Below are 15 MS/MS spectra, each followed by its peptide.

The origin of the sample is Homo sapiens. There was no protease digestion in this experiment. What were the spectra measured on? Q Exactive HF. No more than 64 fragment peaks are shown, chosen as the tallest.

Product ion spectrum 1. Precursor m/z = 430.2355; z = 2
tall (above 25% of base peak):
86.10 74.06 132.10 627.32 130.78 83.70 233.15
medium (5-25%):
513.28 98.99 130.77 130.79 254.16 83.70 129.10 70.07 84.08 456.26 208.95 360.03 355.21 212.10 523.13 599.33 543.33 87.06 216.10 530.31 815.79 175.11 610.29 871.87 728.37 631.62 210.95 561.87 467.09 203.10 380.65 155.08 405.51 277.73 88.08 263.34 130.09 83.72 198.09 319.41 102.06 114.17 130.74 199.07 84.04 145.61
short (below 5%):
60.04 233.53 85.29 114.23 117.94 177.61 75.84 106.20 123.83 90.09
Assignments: [(70.07, "imm. P"), (74.06, "imm. T"), (86.10, "imm. L/I"), (87.06, "imm. N"), (132.10, "y1"), (233.15, "y2"), (254.16, "b2"), (355.21, "b3"), (456.26, "b4"), (513.28, "b5"), (599.33, "a6"), (610.29, "b6-NH3"), (627.32, "b6"), (728.37, "b7")]
Peptide call: RPTTGNTL (secure)
Formula: C35H62N12O13; Error: +0.6 ppm; Matched intensity: 49%; Protein: Calcium uptake protein 1, mitochondrial (MICU1, Q9BPX6)

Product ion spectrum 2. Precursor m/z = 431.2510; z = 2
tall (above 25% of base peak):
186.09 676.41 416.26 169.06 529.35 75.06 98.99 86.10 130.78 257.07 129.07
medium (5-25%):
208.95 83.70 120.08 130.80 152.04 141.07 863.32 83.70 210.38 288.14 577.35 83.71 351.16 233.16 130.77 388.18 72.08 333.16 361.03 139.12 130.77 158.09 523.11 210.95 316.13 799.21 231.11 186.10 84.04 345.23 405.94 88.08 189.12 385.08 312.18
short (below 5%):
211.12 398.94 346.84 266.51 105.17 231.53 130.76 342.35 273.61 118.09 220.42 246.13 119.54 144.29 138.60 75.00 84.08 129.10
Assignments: [(72.08, "imm. V"), (84.04, "imm. Q-NH3"), (86.10, "imm. L/I"), (118.09, "y1"), (120.08, "imm. F"), (158.09, "a2"), (169.06, "b2-NH3"), (186.09, "b2"), (189.12, "y2"), (316.13, "b3-NH3"), (333.16, "b3"), (345.23, "y3"), (416.26, "y4"), (529.35, "y5"), (676.41, "y6")]
Peptide call: GQFIARAV (secure)
Formula: C39H64N12O10; Error: +0.7 ppm; Matched intensity: 50%; Protein: Programmed cell death protein 4 (PDCD4, Q53EL6)

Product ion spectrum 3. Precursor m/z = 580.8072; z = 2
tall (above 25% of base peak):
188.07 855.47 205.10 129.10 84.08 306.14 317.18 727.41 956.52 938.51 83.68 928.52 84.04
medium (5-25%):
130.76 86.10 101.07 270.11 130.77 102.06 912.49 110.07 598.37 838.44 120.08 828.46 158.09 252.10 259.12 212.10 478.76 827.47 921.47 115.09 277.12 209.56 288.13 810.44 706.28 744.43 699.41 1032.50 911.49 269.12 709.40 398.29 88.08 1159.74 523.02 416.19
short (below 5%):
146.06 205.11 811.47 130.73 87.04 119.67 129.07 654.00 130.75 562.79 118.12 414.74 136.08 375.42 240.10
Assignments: [(84.04, "imm. E-H2O"), (84.08, "imm. K-NH3"), (86.10, "imm. L/I"), (101.07, "imm. Q"), (102.06, "imm. E"), (205.10, "y1"), (288.13, "y2-H2O"), (306.14, "y2"), (398.29, "b3"), (416.19, "y3-H2O"), (478.76, "b8 2+"), (598.37, "b5"), (699.41, "a6"), (709.40, "b6-H2O"), (727.41, "b6"), (827.47, "a7"), (838.44, "b7-NH3"), (855.47, "b7"), (928.52, "a8"), (938.51, "b8-H2O"), (956.52, "b8")]
Peptide call: KLRAEEQTW (probable)
Formula: C51H81N15O16; Error: +1.1 ppm; Matched intensity: 53%; Protein: Gametogenetin-binding protein 2 (GGNBP2, Q9H3C7)

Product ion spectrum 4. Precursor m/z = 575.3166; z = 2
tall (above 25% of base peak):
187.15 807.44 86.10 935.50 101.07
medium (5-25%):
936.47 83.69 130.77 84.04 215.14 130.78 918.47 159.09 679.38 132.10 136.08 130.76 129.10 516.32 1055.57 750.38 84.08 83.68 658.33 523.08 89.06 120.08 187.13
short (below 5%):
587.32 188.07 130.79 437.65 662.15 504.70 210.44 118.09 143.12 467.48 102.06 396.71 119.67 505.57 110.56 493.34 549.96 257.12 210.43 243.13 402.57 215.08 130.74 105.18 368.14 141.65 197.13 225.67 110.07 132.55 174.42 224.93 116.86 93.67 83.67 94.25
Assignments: [(84.04, "imm. E-H2O"), (86.10, "imm. L/I"), (101.07, "imm. Q"), (102.06, "imm. E"), (132.10, "y1"), (136.08, "imm. Y"), (187.15, "a2"), (197.13, "b2-H2O"), (215.14, "b2"), (243.13, "y2-H2O"), (257.12, "internal-QQ"), (516.32, "y4"), (679.38, "y5"), (807.44, "y6"), (918.47, "y7-NH3"), (935.50, "y7")]
Peptide call: TLQQYRVEL (secure)
Formula: C51H84N14O16; Error: -0.3 ppm; Matched intensity: 55%

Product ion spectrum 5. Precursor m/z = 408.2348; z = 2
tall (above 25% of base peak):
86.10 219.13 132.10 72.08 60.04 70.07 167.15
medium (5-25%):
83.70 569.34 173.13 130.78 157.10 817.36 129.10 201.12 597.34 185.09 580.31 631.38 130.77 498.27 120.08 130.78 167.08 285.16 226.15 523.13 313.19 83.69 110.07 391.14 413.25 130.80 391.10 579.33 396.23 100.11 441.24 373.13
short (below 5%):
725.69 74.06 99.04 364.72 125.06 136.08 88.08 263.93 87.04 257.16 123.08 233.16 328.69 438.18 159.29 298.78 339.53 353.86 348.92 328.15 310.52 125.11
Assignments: [(60.04, "a1"), (70.07, "imm. P"), (72.08, "imm. V"), (86.10, "imm. L/I"), (132.10, "y1"), (157.10, "a2"), (167.08, "b2-H2O"), (185.09, "b2"), (201.12, "y2-H2O"), (219.13, "y2"), (226.15, "internal-PK"), (257.16, "internal-KQ"), (285.16, "internal-QGV"), (313.19, "b3"), (364.72, "y7 2+"), (413.25, "a4"), (441.24, "b4"), (498.27, "b5"), (569.34, "a6"), (579.33, "b6-H2O"), (580.31, "b6-NH3"), (597.34, "b6"), (631.38, "y6")]
Peptide call: SPKQGVSL (secure)
Formula: C35H62N10O12; Error: +0.2 ppm; Matched intensity: 66%; Protein: E3 ubiquitin-protein ligase RNF213 (RNF213, Q63HN8)

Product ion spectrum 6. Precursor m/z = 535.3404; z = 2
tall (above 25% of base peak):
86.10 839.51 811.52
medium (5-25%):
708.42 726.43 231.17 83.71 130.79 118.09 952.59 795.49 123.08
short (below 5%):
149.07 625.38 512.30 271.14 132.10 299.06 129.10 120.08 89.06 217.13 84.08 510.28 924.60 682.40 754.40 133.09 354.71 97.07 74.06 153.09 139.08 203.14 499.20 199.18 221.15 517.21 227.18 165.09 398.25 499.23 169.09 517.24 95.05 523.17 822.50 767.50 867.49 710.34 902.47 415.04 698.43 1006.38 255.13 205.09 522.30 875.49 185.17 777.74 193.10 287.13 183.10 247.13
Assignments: [(74.06, "imm. T"), (86.10, "imm. L/I"), (118.09, "y1"), (199.18, "internal-IL-CO"), (227.18, "internal-IL"), (231.17, "y2"), (354.71, "b6-H2O 2+"), (398.25, "b3"), (512.30, "b4"), (625.38, "b5"), (698.43, "a6"), (708.42, "b6-H2O"), (726.43, "b6"), (811.52, "a7"), (839.51, "b7"), (924.60, "a8"), (952.59, "b8")]
Peptide call: RIQNLTILV (secure)
Formula: C48H88N14O13; Error: +0.7 ppm; Matched intensity: 69%; Protein: Protein Daple (CCDC88C, Q9P219)

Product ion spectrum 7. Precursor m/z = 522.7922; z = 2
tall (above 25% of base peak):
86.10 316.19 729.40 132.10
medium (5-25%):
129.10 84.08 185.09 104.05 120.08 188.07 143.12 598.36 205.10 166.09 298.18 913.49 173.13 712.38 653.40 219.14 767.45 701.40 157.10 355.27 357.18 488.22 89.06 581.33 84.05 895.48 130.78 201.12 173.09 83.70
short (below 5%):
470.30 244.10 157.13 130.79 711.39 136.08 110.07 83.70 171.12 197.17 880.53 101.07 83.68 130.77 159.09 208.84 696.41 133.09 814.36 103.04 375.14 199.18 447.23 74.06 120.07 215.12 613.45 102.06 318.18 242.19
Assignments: [(84.05, "imm. Q-NH3"), (84.08, "imm. K-NH3"), (86.10, "imm. L/I"), (101.07, "imm. Q"), (104.05, "imm. M"), (132.10, "y1"), (157.10, "internal-PS-CO"), (185.09, "internal-PS"), (201.12, "y2-H2O"), (219.14, "y2"), (242.19, "b2"), (244.10, "internal-DQ"), (298.18, "y3-H2O"), (316.19, "y3"), (355.27, "b3"), (357.18, "internal-LDQ"), (375.14, "internal-DQM"), (447.23, "y4"), (470.30, "b4"), (488.22, "internal-LDQM"), (581.33, "b5-NH3"), (598.36, "b5"), (701.40, "a6"), (711.39, "b6-H2O"), (712.38, "b6-NH3"), (729.40, "b6"), (895.48, "b8-H2O"), (913.49, "b8")]
Peptide call: KLLDQMPSL (secure)
Formula: C46H81N11O14S; Error: +1.3 ppm; Matched intensity: 66%; Protein: E3 ISG15--protein ligase HERC5 (HERC5, Q9UII4)

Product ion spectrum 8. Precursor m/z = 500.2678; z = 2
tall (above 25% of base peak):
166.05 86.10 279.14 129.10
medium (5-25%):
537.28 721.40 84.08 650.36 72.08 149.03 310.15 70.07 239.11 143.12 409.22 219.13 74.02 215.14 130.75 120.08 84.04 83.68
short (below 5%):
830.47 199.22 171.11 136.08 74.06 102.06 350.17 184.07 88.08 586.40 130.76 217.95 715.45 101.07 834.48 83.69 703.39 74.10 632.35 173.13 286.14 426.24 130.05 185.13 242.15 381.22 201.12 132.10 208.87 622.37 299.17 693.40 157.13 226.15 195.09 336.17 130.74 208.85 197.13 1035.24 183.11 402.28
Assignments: [(72.08, "imm. V"), (74.06, "a1"), (84.04, "imm. Q-NH3"), (86.10, "imm. L/I"), (101.07, "imm. Q"), (102.06, "y1-CH4SO"), (143.12, "internal-AV-CO"), (157.13, "internal-IA-CO"), (166.05, "y1"), (171.11, "internal-AV"), (185.13, "internal-IA"), (215.14, "y2-CH4SO"), (239.11, "b2"), (242.15, "internal-QI"), (279.14, "y2"), (299.17, "internal-AVQ"), (310.15, "b3"), (350.17, "y3"), (381.22, "a4"), (409.22, "b4"), (537.28, "b5"), (622.37, "a6"), (632.35, "b6-H2O"), (650.36, "b6"), (693.40, "a7"), (703.39, "b7-H2O"), (721.40, "b7"), (834.48, "b8")]
Peptide call: THAVQIALM(+15.99) (secure)
Formula: C43H74N12O13S; Error: -0.9 ppm; Matched intensity: 67%; Protein: Guanylate cyclase soluble subunit alpha-1 (GUCY1A1, Q02108)

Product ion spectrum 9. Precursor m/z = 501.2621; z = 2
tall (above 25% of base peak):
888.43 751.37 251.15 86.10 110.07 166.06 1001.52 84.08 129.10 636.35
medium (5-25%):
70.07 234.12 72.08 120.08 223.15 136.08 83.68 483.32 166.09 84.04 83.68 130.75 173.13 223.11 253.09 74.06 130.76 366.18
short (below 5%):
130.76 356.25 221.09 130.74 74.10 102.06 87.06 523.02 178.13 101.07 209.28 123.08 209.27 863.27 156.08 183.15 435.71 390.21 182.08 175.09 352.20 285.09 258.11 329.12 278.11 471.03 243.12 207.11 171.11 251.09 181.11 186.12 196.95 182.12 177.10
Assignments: [(72.08, "imm. V"), (86.10, "imm. L/I"), (110.07, "imm. H"), (120.08, "imm. F"), (166.09, "y1"), (171.11, "internal-VA"), (223.11, "y2"), (223.15, "a2"), (251.15, "b2"), (253.09, "internal-HD"), (366.18, "b3"), (390.21, "b7 2+"), (435.71, "y8-H2O 2+"), (636.35, "y6"), (751.37, "y7"), (888.43, "y8"), (1001.52, "p")]
Peptide call: IHDSRVAGF (secure)
Formula: C44H68N14O13; Error: +0.6 ppm; Matched intensity: 61%; Protein: Torsin-1A-interacting protein 2, isoform IFRG15 (TOR1AIP2, Q9H496)

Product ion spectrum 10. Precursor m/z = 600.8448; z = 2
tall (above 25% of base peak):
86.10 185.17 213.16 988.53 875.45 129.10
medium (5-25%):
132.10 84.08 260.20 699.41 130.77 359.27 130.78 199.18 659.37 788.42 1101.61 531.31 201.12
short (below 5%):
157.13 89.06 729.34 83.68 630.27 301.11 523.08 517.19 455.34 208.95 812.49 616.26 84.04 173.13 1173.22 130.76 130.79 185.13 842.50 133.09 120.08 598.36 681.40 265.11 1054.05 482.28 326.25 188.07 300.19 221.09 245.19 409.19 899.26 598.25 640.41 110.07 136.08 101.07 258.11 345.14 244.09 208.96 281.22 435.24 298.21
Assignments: [(84.04, "imm. E-H2O"), (84.08, "imm. K-NH3"), (86.10, "imm. L/I"), (101.07, "imm. Q"), (132.10, "y1"), (173.13, "internal-LS-CO"), (185.17, "a2"), (201.12, "internal-LS"), (213.16, "b2"), (258.11, "internal-EQ"), (260.20, "y2"), (301.11, "internal-QGD"), (326.25, "b3"), (345.14, "internal-SEQ"), (359.27, "y3"), (531.31, "y5"), (659.37, "y6"), (788.42, "y7"), (875.45, "y8"), (988.53, "y9"), (1101.61, "y10")]
Peptide call: VLLSEQGDVKL (secure)
Formula: C53H93N13O18; Error: -0.9 ppm; Matched intensity: 72%

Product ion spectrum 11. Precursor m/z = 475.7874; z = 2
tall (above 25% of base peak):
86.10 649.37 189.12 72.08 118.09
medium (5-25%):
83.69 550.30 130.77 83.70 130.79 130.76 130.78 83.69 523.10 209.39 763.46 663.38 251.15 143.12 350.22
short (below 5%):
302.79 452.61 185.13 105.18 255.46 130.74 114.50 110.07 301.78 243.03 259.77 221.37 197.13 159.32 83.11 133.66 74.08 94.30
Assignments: [(72.08, "imm. V"), (86.10, "imm. L/I"), (110.07, "imm. H"), (118.09, "y1"), (185.13, "internal-IA"), (189.12, "y2"), (251.15, "b2"), (350.22, "b3"), (550.30, "b5"), (649.37, "b6")]
Peptide call: HLVAEVIAV (secure)
Formula: C44H75N11O12; Error: +0.6 ppm; Matched intensity: 62%; Protein: Polyunsaturated fatty acid lipoxygenase ALOX12 (ALOX12, P18054)

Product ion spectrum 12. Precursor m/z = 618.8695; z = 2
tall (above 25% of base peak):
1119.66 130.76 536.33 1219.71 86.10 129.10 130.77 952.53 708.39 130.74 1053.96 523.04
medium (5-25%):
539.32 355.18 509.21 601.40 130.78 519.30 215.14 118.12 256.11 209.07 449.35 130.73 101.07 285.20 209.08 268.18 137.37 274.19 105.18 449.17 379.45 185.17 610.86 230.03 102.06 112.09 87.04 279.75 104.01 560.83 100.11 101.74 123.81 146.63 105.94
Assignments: [(102.06, "imm. E"), (112.09, "imm. R-NH3"), (268.18, "b2-NH3"), (274.19, "y2"), (285.20, "b2"), (708.39, "b5"), (952.53, "y7"), (1119.66, "b8")]
Peptide call: KRFFEVRRV (probable)
Formula: C57H93N19O12; Error: -0.5 ppm; Matched intensity: 21%; Protein: Transmembrane emp24 domain-containing protein 2 (TMED2, Q15363)

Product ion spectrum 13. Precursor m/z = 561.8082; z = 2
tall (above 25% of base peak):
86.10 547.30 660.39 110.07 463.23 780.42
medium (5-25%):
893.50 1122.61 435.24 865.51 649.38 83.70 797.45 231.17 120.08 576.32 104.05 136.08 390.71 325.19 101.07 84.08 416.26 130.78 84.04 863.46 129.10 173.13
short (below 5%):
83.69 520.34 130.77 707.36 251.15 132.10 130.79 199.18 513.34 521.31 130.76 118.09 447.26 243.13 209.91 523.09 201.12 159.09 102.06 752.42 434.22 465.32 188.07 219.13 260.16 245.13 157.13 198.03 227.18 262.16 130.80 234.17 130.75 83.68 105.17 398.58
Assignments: [(84.04, "a1"), (86.10, "imm. L/I"), (101.07, "imm. Q"), (104.05, "imm. M"), (110.07, "imm. H"), (132.10, "y1"), (243.13, "y2-NH3"), (245.13, "internal-LM"), (251.15, "internal-LH"), (260.16, "y2"), (390.71, "y6-NH3 2+"), (416.26, "y3"), (435.24, "a4"), (447.26, "y7-NH3 2+"), (463.23, "b4"), (547.30, "y4"), (576.32, "b5"), (660.39, "y5"), (707.36, "b6"), (780.42, "y6-NH3"), (797.45, "y6"), (863.46, "b7"), (893.50, "y7-NH3"), (1122.61, "p")]
Peptide call: (-17.03)-QTLHLMRQL (secure)
Formula: C49H83N15O13S; Error: +0.3 ppm; Matched intensity: 69%; Protein: Serine/threonine-protein kinase RIO3 (RIOK3, O14730)

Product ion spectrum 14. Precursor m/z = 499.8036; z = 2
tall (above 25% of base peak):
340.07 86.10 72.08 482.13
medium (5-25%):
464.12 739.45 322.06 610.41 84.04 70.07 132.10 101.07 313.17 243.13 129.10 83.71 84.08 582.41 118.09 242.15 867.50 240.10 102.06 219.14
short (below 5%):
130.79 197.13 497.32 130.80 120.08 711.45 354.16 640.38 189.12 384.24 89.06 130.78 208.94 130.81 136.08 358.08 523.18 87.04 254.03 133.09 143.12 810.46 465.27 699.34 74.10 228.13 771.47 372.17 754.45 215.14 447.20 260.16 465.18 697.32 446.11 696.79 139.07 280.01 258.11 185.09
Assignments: [(72.08, "imm. V"), (84.04, "imm. E-H2O"), (86.10, "imm. L/I"), (101.07, "imm. Q"), (102.06, "imm. E"), (132.10, "y1"), (228.13, "b2"), (242.15, "y2-H2O"), (243.13, "y2-NH3"), (260.16, "y2"), (372.17, "y3-NH3"), (384.24, "b3"), (497.32, "b4"), (582.41, "a5"), (610.41, "b5"), (711.45, "a6"), (739.45, "b6"), (754.45, "y6-NH3"), (771.47, "y6"), (867.50, "b7")]
Peptide call: VQRLIEQI (secure)
Formula: C44H79N13O13; Error: +0.6 ppm; Matched intensity: 38%; Protein: Serine/threonine-protein phosphatase 6 regulatory subunit 1 (PPP6R1, Q9UPN7)

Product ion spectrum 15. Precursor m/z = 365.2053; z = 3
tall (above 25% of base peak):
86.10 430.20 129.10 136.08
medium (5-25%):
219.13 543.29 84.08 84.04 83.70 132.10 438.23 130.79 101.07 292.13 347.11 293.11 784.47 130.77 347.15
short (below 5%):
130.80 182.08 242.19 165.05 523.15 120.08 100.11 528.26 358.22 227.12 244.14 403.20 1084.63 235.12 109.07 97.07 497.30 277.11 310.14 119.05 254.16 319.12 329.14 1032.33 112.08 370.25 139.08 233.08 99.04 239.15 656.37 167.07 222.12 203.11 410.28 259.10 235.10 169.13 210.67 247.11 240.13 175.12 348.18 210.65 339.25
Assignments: [(84.04, "imm. Q-NH3"), (84.08, "imm. K-NH3"), (86.10, "imm. L/I"), (101.07, "imm. Q"), (136.08, "imm. Y"), (182.08, "y1"), (227.12, "b2-NH3"), (242.19, "internal-IK"), (244.14, "b2"), (292.13, "y2-H2O"), (293.11, "y2-NH3"), (310.14, "y2"), (370.25, "internal-IKQ"), (430.20, "b4"), (438.23, "y3"), (543.29, "b5"), (656.37, "b6"), (784.47, "b7")]
Peptide call: SRADLIKQY (secure)
Formula: C48H80N14O15; Error: +1.2 ppm; Matched intensity: 58%; Protein: Inactive hydroxysteroid dehydrogenase-like protein 1 (HSDL1, Q3SXM5)